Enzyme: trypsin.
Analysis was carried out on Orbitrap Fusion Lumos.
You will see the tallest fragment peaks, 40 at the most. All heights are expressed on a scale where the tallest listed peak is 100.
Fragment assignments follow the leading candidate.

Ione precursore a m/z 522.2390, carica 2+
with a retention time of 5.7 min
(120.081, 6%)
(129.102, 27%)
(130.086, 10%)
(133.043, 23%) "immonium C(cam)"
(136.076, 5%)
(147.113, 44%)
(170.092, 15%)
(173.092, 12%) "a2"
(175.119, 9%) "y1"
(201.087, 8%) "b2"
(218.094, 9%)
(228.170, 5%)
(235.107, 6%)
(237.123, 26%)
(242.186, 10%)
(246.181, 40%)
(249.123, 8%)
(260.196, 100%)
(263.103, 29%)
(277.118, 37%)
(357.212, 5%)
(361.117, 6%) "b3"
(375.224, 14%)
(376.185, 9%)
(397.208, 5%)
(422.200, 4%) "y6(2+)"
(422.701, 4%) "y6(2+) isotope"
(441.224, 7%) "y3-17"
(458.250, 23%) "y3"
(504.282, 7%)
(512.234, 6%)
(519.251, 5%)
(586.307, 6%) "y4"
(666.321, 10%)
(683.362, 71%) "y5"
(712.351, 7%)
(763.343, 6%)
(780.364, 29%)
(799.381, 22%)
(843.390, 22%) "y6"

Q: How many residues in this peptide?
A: The peptide is 8 residues long.

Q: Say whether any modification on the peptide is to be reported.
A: Yes, list carbamidomethylation on C3.

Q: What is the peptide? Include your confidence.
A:
- AEC(cam)PQPWR (99%)

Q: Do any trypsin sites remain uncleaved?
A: Zero.

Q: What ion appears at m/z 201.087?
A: That's b2 at m/z 201.087, in other words the first 2 residues (AE), charge 1+.

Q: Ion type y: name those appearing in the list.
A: y1, y3, y4, y5 and y6.